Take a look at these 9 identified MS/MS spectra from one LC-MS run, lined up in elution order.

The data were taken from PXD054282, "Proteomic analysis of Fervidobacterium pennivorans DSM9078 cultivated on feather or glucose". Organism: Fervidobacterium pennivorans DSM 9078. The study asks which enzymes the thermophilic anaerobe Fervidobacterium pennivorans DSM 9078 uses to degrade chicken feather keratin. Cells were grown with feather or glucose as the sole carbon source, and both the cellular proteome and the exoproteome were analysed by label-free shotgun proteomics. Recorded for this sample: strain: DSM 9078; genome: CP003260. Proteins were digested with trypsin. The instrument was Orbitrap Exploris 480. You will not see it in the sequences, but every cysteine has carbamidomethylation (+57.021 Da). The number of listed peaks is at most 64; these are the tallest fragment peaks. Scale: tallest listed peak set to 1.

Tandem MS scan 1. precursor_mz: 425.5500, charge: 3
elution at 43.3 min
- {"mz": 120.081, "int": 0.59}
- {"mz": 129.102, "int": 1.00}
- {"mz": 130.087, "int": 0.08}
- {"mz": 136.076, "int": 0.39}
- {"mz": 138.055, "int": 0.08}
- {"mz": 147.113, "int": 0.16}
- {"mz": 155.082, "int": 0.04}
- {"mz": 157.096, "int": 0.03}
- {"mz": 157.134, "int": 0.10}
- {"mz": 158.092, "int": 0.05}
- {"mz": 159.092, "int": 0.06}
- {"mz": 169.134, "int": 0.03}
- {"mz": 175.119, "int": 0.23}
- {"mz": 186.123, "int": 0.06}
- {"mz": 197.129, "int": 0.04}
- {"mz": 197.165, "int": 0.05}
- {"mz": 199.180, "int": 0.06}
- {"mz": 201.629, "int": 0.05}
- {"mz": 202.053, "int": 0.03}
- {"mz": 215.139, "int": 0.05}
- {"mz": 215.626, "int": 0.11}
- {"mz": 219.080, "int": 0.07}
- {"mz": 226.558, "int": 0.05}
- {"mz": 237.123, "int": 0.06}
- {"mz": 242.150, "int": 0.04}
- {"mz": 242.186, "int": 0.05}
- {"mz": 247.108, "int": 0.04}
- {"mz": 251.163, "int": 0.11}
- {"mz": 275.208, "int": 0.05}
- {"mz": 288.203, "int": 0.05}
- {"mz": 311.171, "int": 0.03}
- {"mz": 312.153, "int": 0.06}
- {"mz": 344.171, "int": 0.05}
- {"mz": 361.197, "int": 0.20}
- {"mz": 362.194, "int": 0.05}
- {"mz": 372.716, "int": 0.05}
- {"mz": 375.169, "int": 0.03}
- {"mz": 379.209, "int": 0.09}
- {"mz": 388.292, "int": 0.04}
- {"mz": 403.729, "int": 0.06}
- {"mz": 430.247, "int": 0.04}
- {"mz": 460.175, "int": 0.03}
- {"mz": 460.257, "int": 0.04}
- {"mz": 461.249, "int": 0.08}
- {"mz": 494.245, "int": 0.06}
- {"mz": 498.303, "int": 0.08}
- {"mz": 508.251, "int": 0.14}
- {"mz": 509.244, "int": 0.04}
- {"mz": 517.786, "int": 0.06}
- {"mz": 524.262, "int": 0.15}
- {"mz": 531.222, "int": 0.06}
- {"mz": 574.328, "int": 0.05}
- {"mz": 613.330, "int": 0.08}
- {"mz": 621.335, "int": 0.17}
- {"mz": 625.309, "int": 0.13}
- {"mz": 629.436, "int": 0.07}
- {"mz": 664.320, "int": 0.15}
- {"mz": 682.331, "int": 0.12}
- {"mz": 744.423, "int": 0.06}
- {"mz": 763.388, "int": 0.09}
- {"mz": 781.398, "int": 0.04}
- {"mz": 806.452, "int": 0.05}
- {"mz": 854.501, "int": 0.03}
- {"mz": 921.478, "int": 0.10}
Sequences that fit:
1. FKAM[+15.9949]VGTYWR (secure, 99%)
Calculated monoisotopic mass: 1273.6278 Da
Annotation: 175.119 is y1, 361.197 is y2, 524.262 is y3, 625.309 is y4, 682.331 is y5, 781.398 is y6, 494.245 is b4, 158.092 is y1-NH3, 344.171 is y2-NH3, 664.320 is y5-H2O, 763.388 is y6-H2O, 430.247 is b4-CH4SO, 375.169 is AM[+15.9949]VG internal, 120.081 is immonium F, 136.076 is immonium Y, 159.092 is immonium W
Likely co-fragmented peptide: KLLDGKLEGFR [z=3] - 242.186 is b2, 379.209 is y3, 508.251 is y4, 621.335 is y5, 806.452 is y7, 921.478 is y8

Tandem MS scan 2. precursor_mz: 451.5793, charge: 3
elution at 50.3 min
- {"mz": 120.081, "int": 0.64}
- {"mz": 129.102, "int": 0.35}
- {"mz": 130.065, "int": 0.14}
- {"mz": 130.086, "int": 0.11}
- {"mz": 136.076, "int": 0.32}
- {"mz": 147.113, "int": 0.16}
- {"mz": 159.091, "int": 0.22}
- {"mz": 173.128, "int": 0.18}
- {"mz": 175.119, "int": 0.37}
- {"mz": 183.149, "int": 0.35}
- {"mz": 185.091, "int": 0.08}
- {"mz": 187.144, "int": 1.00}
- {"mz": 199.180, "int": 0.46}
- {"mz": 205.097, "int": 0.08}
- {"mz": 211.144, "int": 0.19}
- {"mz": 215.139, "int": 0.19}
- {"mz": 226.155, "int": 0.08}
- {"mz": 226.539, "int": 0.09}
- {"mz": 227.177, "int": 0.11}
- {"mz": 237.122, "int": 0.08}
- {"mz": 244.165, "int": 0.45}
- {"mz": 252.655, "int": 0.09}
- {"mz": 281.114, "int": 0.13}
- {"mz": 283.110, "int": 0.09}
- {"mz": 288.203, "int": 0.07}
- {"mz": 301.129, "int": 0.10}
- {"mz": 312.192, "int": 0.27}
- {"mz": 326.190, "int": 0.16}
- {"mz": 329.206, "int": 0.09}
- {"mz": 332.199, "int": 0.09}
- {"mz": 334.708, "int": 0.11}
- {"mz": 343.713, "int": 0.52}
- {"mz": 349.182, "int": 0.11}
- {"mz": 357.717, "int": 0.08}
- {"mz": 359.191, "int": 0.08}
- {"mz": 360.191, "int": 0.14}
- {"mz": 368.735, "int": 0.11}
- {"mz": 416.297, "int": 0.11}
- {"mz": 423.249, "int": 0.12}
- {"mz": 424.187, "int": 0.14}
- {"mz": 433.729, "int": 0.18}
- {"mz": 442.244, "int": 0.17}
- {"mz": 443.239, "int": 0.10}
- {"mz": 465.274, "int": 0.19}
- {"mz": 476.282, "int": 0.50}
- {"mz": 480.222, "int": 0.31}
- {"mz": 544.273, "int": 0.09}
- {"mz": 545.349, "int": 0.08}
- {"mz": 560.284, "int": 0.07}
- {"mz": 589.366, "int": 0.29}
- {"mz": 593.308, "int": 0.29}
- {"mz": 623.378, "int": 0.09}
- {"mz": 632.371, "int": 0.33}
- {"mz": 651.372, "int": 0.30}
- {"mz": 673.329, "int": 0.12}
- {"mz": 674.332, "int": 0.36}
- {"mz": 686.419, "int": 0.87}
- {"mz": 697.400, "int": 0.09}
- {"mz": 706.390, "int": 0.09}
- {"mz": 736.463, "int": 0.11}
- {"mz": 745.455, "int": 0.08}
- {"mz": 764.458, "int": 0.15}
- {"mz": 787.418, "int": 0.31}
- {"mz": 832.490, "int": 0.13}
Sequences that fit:
1. M[+15.9949]YIPSLSEIRK (probable, 90%)
Calculated monoisotopic mass: 1351.7170 Da
Annotation: 147.113 is y1, 416.297 is y3, 632.371 is y5, 745.455 is y6, 832.490 is y7, 465.274 is y8++, 424.187 is b3, 129.102 is y1-H2O, 130.086 is y1-NH3, 360.191 is b3-CH4SO, 544.273 is b5-CH4SO, 283.110 is a2, 136.076 is immonium Y

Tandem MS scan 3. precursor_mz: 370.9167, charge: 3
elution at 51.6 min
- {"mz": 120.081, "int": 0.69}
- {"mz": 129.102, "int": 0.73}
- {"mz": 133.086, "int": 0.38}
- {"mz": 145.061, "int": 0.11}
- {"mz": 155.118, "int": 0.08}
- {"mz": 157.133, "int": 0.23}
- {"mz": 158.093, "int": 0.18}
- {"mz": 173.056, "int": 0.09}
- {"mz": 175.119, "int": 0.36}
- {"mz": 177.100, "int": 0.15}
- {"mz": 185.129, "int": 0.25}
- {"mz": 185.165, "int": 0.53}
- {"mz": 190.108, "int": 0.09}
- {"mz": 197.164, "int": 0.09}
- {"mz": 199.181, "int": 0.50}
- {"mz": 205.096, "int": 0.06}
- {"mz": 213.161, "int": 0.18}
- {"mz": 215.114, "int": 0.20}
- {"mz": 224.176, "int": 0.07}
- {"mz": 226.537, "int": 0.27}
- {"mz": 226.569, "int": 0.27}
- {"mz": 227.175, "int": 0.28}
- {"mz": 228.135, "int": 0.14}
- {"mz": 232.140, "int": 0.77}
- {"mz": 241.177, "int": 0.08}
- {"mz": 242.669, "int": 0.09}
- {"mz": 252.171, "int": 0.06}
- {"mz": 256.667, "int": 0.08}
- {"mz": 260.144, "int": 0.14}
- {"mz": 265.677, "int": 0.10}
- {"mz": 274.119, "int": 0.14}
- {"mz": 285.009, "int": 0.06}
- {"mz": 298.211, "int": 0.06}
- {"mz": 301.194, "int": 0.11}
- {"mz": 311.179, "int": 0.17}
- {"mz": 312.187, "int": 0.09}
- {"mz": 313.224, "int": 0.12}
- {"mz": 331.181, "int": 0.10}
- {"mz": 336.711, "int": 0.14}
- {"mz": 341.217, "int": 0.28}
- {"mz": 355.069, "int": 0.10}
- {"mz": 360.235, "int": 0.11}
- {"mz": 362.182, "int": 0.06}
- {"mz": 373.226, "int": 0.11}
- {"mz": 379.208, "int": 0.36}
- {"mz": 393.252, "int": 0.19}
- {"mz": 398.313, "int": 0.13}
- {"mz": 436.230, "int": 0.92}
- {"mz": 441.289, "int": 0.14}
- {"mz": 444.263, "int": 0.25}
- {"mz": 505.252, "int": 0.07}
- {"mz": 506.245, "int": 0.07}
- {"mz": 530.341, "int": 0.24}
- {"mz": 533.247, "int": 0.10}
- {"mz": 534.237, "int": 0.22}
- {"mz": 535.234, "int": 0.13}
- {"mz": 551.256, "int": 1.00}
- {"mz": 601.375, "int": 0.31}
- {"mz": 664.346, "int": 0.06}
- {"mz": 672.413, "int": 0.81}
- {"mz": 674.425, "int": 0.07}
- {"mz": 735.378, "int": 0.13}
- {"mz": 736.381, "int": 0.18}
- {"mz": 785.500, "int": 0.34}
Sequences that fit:
1. VLILAAGLGKR (secure, 99%)
Calculated monoisotopic mass: 1109.7285 Da
Annotation: 175.119 is y1, 360.235 is y3, 530.341 is y5, 265.677 is y5++, 601.375 is y6, 301.194 is y6++, 672.413 is y7, 336.711 is y7++, 785.500 is y8, 393.252 is y8++, 213.161 is b2, 158.093 is y1-NH3, 441.289 is y9-NH3++, 185.165 is a2, 228.135 is GLG internal, 298.211 is ILA internal

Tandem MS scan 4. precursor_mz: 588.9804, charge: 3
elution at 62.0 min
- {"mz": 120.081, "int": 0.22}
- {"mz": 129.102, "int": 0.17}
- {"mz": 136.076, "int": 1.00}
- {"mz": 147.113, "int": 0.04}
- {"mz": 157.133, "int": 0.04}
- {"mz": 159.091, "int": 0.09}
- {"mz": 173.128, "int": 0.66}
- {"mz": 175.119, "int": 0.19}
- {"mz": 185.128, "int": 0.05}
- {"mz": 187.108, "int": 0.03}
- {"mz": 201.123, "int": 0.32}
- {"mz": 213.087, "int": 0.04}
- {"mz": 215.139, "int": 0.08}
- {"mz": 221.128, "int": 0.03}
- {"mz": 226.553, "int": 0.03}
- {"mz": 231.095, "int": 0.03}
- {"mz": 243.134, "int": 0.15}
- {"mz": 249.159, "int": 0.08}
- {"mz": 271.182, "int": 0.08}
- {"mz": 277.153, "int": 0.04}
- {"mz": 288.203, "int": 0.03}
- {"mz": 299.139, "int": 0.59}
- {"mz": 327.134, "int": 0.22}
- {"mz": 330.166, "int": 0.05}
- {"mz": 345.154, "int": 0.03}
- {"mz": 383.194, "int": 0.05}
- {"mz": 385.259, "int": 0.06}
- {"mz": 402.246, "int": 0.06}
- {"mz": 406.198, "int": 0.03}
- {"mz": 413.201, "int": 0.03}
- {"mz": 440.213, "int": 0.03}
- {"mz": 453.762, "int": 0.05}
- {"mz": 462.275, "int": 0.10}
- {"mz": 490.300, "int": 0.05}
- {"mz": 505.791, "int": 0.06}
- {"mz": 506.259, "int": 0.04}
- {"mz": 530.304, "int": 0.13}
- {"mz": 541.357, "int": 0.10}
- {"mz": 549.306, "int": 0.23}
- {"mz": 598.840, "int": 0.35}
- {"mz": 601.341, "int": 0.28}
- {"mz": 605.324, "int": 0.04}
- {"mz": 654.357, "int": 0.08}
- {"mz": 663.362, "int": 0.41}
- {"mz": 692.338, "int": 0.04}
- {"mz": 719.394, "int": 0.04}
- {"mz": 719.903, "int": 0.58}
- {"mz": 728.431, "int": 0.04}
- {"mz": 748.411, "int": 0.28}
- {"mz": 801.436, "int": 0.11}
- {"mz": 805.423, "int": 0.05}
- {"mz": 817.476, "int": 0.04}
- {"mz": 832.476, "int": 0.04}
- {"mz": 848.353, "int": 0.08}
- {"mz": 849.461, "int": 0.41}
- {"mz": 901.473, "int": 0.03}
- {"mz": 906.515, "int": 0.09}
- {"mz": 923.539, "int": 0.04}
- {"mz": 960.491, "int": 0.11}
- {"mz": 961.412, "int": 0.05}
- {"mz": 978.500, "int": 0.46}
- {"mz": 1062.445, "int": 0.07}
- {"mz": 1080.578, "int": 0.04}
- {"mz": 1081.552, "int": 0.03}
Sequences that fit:
1. YYLEVSSPGLDRPLR (secure, 99%)
Calculated monoisotopic mass: 1763.9206 Da
Annotation: 175.119 is y1, 288.203 is y2, 385.259 is y3, 541.357 is y4, 271.182 is y4++, 923.539 is y8, 462.275 is y8++, 505.791 is y9++, 549.306 is y10++, 598.840 is y11++, 663.362 is y12++, 719.903 is y13++, 801.436 is y14++, 327.134 is b2, 440.213 is b3, 906.515 is y8-NH3, 453.762 is y8-NH3++, 1080.578 is y10-NH3, 654.357 is y12-H2O++, 299.139 is a2, 187.108 is VS internal, 215.139 is LE-CO internal, 243.134 is LE internal, 249.159 is YL-CO internal, 277.153 is YL internal, 383.194 is PGLD internal, 406.198 is YLE internal, 136.076 is immonium Y

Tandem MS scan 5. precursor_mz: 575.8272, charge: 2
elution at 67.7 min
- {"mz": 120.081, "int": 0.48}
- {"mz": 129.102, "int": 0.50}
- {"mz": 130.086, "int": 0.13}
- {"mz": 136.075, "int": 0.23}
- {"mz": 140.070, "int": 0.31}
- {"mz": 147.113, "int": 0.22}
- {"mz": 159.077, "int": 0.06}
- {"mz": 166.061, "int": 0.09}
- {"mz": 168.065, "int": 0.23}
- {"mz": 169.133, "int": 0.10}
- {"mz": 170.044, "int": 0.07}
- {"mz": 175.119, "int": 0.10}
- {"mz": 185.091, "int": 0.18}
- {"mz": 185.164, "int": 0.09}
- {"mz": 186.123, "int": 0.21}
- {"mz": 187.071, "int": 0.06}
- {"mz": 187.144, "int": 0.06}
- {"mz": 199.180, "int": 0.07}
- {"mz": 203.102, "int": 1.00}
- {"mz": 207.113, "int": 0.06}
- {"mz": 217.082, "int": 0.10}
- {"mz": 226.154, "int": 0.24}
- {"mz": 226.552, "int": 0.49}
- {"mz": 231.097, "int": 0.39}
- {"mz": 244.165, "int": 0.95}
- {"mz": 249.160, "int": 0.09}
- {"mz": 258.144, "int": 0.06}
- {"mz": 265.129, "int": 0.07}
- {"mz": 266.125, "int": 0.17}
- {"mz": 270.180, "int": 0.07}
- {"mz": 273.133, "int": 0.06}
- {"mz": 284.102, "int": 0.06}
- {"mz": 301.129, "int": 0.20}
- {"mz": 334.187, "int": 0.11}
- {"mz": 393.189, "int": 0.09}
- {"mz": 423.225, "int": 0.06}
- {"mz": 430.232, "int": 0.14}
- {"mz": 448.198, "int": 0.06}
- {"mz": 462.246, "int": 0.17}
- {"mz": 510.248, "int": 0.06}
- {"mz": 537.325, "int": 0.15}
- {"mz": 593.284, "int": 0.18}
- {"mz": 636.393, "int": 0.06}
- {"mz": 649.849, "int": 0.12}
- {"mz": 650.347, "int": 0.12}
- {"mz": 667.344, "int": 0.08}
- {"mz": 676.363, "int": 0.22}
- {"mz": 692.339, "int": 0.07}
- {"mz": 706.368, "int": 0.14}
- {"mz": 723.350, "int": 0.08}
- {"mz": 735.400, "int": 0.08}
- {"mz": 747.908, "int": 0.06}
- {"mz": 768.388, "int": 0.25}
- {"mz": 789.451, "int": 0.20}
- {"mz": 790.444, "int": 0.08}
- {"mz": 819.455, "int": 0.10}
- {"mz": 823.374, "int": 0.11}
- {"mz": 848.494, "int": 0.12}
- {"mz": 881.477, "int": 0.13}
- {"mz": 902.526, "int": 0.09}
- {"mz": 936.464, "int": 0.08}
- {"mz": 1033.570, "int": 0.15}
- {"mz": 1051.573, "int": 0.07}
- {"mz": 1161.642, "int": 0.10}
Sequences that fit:
1. VGIITLDTYR (probable, 90%)
Calculated monoisotopic mass: 1149.6394 Da
Annotation: 175.119 is y1, 667.344 is y5, 768.388 is y6, 881.477 is y7, 1051.573 is y9, 270.180 is b3, 1033.570 is y9-H2O, 129.102 is a2, 136.075 is immonium Y
Likely co-fragmented peptide: TEPVHQMIIVFGEPK [z=3] - 147.113 is y1, 231.097 is b2, 244.165 is y2, 430.232 is y4, 676.363 is y6, 692.339 is b6, 789.451 is y7, 823.374 is b7, 936.464 is b8

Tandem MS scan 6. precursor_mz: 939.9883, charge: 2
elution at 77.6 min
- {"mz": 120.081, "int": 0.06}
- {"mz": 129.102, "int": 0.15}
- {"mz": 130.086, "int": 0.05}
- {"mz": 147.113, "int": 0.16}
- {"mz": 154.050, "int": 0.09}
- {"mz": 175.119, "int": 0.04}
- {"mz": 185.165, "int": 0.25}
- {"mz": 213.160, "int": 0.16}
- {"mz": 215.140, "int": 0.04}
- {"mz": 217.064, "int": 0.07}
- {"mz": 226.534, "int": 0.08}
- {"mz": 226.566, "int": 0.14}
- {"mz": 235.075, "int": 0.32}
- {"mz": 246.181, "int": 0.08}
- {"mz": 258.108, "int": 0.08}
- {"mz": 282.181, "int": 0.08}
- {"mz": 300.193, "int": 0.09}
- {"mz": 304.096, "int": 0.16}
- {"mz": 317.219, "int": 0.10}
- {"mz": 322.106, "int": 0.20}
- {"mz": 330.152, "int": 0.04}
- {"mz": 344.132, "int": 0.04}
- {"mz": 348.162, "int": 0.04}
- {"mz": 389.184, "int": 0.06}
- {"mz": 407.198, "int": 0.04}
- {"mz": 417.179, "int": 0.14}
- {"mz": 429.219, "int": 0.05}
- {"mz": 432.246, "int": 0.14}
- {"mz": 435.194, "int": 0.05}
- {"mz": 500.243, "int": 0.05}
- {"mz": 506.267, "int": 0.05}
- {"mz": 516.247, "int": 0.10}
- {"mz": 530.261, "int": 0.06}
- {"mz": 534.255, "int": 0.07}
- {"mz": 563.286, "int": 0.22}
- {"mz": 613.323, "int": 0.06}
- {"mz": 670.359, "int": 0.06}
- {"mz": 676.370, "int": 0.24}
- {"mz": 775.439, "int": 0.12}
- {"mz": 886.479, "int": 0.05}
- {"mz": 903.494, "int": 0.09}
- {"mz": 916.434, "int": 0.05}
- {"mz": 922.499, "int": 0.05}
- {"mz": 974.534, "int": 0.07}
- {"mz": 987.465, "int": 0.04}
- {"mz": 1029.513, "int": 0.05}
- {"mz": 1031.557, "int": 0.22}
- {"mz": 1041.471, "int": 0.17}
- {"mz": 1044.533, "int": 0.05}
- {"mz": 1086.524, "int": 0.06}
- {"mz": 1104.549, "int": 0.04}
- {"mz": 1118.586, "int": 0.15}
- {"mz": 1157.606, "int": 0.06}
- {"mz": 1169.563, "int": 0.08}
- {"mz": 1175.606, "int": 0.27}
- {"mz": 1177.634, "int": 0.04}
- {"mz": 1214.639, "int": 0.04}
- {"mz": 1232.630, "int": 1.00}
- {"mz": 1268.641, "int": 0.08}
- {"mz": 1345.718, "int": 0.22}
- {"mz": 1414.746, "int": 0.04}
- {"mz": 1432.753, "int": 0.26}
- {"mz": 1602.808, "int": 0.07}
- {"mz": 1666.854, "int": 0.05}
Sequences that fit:
1. IVSM[+15.9949]SLGGSGAQVLMDAVK (secure, 99%)
Calculated monoisotopic mass: 1877.9591 Da
Annotation: 147.113 is y1, 246.181 is y2, 317.219 is y3, 432.246 is y4, 563.286 is y5, 676.370 is y6, 775.439 is y7, 903.494 is y8, 974.534 is y9, 1031.557 is y10, 1118.586 is y11, 1175.606 is y12, 1232.630 is y13, 1345.718 is y14, 1432.753 is y15, 213.160 is b2, 300.193 is b3, 534.255 is b5, 129.102 is y1-H2O, 130.086 is y1-NH3, 886.479 is y8-NH3, 1157.606 is y12-H2O, 1414.746 is y15-H2O, 1602.808 is y17-CH4SO, 282.181 is b3-H2O, 429.219 is b4-H2O, 516.247 is b5-H2O, 1086.524 is b12-H2O, 185.165 is a2, 506.267 is a5, 217.064 is SM[+15.9949]-H2O internal, 235.075 is SM[+15.9949] internal, 304.096 is SM[+15.9949]S-H2O internal, 322.106 is SM[+15.9949]S internal, 348.162 is M[+15.9949]SL internal, 417.179 is MDAV internal, 435.194 is SM[+15.9949]SL internal

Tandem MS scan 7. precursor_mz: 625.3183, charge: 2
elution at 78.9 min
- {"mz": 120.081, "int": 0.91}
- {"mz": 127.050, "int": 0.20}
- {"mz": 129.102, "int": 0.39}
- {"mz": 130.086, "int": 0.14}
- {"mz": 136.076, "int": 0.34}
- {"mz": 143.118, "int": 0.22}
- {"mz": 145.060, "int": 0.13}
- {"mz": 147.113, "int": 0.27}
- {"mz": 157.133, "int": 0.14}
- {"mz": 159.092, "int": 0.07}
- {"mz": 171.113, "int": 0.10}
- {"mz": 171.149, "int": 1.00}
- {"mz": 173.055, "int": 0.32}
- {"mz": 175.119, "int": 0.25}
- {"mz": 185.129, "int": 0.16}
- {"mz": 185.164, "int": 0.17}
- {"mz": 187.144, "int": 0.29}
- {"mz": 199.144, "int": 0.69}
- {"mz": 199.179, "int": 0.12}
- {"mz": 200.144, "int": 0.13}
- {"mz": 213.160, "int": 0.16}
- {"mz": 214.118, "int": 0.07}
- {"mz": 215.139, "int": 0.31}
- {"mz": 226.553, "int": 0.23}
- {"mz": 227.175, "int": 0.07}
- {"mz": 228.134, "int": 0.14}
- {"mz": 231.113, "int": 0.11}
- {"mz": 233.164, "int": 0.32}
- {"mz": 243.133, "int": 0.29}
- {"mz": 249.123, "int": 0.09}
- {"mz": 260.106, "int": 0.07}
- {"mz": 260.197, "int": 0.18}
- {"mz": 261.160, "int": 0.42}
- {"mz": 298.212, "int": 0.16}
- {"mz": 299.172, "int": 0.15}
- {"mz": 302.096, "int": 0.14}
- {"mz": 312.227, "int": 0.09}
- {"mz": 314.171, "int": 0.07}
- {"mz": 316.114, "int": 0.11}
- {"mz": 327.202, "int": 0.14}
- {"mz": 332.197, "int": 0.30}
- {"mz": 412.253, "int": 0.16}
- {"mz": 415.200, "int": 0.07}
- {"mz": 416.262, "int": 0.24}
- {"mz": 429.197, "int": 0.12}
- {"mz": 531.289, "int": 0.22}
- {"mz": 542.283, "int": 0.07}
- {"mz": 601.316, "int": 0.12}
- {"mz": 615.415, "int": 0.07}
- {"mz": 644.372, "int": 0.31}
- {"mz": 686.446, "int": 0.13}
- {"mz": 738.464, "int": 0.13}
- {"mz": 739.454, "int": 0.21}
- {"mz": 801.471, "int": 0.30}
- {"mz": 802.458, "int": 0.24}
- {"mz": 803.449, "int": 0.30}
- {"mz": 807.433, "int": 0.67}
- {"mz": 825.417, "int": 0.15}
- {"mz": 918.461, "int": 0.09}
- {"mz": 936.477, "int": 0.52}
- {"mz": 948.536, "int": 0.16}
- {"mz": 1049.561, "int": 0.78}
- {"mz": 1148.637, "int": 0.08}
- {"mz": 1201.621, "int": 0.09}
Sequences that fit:
1. GDEFDAELILK (secure, 99%)
Calculated monoisotopic mass: 1248.6238 Da
Annotation: 147.113 is y1, 260.197 is y2, 615.415 is y5, 686.446 is y6, 801.471 is y7, 948.536 is y8, 173.055 is b2, 302.096 is b3, 129.102 is y1-H2O, 130.086 is y1-NH3, 145.060 is a2, 120.081 is immonium F

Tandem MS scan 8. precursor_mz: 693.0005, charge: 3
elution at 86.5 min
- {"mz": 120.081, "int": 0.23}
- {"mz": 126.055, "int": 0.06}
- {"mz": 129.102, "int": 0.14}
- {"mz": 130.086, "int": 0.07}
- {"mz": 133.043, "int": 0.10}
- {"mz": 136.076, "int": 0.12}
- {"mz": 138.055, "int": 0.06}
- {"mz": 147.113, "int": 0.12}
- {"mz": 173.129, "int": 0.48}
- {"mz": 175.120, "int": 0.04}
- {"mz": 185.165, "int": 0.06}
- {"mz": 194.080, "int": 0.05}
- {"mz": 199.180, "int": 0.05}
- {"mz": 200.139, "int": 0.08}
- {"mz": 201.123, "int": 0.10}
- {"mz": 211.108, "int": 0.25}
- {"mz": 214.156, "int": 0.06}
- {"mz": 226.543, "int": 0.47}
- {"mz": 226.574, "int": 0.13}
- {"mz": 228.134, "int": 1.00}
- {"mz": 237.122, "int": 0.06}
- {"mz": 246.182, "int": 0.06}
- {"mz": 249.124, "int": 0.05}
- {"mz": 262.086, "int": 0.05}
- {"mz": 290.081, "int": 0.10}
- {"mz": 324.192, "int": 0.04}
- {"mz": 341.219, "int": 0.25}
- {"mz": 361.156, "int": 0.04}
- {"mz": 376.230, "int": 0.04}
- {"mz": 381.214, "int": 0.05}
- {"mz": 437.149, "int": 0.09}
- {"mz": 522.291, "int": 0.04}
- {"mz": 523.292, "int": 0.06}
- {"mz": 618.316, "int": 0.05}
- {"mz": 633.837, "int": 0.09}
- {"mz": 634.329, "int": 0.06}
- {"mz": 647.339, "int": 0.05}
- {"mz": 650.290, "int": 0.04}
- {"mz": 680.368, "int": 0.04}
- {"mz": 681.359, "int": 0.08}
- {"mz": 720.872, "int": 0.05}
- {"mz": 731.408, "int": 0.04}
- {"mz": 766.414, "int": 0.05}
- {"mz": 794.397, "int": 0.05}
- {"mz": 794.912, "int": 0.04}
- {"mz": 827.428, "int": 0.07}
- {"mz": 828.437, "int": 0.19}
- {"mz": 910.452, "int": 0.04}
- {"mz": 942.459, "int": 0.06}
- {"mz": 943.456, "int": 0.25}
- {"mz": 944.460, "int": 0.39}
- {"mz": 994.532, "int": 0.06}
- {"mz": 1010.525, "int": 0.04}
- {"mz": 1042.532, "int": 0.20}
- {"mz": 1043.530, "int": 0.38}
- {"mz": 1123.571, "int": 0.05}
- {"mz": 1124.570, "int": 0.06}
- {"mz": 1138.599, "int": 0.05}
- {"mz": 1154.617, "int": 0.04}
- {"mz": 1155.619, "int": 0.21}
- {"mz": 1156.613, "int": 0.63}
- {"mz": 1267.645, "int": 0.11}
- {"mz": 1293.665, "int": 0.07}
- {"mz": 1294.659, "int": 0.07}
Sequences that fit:
1. TVCEFFGLEDAEKAVSFK (secure, 99%)
Calculated monoisotopic mass: 2075.9874 Da
Annotation: 147.113 is y1, 381.214 is y3, 994.532 is y9, 1123.571 is y10, 1293.665 is y12, 647.339 is y12++, 720.872 is y13++, 794.397 is y14++, 201.123 is b2, 361.156 is b3, 129.102 is y1-H2O, 130.086 is y1-NH3, 173.129 is a2, 120.081 is immonium F, 133.043 is immonium C(cam), 1124.570 is y10 13C, 1294.659 is y12 13C

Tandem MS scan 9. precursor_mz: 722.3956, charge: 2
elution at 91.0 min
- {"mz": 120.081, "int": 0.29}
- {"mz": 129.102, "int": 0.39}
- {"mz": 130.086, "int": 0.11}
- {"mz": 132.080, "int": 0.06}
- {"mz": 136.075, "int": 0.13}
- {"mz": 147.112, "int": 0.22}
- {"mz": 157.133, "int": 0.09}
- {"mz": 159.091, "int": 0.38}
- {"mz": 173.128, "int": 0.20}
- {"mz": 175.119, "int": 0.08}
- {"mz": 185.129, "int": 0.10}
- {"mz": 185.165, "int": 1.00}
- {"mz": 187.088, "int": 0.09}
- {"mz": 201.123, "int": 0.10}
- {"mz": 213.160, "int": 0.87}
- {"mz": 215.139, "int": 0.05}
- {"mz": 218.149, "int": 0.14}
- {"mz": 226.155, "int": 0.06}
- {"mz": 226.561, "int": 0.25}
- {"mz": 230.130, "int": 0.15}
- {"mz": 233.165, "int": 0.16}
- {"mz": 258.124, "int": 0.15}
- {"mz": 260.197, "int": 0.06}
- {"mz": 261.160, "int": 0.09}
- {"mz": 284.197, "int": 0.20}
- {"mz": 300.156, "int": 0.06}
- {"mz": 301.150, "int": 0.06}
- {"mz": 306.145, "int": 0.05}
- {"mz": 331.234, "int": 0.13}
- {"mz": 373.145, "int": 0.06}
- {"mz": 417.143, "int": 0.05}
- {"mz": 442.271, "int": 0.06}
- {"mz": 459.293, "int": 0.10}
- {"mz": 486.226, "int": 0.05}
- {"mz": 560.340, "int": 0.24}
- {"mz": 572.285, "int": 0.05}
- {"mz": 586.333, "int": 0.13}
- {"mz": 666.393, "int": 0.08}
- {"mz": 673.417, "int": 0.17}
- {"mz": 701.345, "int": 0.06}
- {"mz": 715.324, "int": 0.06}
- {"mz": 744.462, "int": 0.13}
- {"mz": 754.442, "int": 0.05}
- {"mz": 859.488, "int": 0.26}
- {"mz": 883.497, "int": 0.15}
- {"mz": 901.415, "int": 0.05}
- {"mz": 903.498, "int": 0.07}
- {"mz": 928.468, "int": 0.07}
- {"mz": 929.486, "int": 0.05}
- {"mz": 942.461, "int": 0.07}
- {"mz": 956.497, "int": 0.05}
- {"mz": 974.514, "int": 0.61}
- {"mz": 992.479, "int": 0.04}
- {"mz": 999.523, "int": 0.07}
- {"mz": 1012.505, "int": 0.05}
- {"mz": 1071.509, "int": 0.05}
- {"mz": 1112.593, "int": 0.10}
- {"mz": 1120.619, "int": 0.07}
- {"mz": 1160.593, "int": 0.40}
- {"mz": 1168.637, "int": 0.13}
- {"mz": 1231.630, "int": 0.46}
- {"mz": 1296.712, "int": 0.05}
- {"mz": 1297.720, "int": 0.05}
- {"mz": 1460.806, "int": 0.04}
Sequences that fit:
1. VLAWDDALTQALK (secure, 99%)
Calculated monoisotopic mass: 1442.7769 Da
Annotation: 147.112 is y1, 260.197 is y2, 331.234 is y3, 459.293 is y4, 560.340 is y5, 744.462 is y7, 859.488 is y8, 974.514 is y9, 1160.593 is y10, 1231.630 is y11, 213.160 is b2, 284.197 is b3, 129.102 is y1-H2O, 130.086 is y1-NH3, 442.271 is y4-NH3, 956.497 is y9-H2O, 572.285 is y10-NH3++, 185.165 is a2, 157.133 is LA-CO internal, 185.129 is LA internal, 215.139 is LT internal, 230.130 is AW-CO internal, 258.124 is AW internal, 300.156 is DAL internal, 301.150 is TQA internal, 417.143 is WDD internal, 159.091 is immonium W